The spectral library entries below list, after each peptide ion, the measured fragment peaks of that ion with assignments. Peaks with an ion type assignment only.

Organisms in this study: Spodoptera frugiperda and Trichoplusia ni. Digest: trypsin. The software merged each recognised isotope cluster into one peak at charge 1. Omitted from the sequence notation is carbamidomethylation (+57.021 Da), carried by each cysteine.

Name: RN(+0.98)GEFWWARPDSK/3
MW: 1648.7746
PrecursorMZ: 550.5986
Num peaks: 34
120.081 4 imm(F)
129.102 6 y(1)-H2O
130.087 2 y(1)-NH3
147.113 5 y(1)
159.092 28 imm(W)
213.087 1 internal PD
216.135 3 y(2)-H2O
234.145 25 y(2)
272.136 24 b(2)
414.225 1 internal WAR
440.223 1 internal ARPD
446.224 3 y(4)
458.199 10 b(4)
544.591 2 precursor-H2O+++
577.273 6 a(5)
602.328 2 y(5)
605.268 24 b(5)
655.351 3 y(6)-H2O
656.343 2 y(6)-NH3
673.362 20 y(6)
763.354 8 a(6)
791.348 19 b(6)
841.427 6 y(7)-H2O
859.443 28 y(7)
977.431 1 b(7)
1045.520 7 y(8)
1192.588 2 y(9)
1204.565 6 b(9)
1378.657 6 y(11)
1399.625 8 b(11)-NH3
1416.646 100 b(11)
1485.665 2 b(12)-H2O
1503.675 7 b(12)
1649.783 40 precursor
How sure: very strong

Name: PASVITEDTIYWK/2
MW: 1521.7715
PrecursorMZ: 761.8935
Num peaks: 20
129.102 11 y(1)-H2O
136.076 14 imm(Y)
141.103 50 a(2)
147.113 9 y(1)
159.091 9 imm(W)
169.098 71 b(2)
215.140 10 internal IT
238.119 39 b(3)-H2O
256.129 75 b(3)
327.204 29 a(4)
333.193 26 y(2)
337.189 40 b(4)-H2O
346.127 7 internal TED
355.195 44 b(4)
496.254 41 y(3)
710.388 7 y(5)
954.447 12 y(7)
1055.508 100 y(8)
1168.590 83 y(9)
1354.693 57 y(11)
How sure: very strong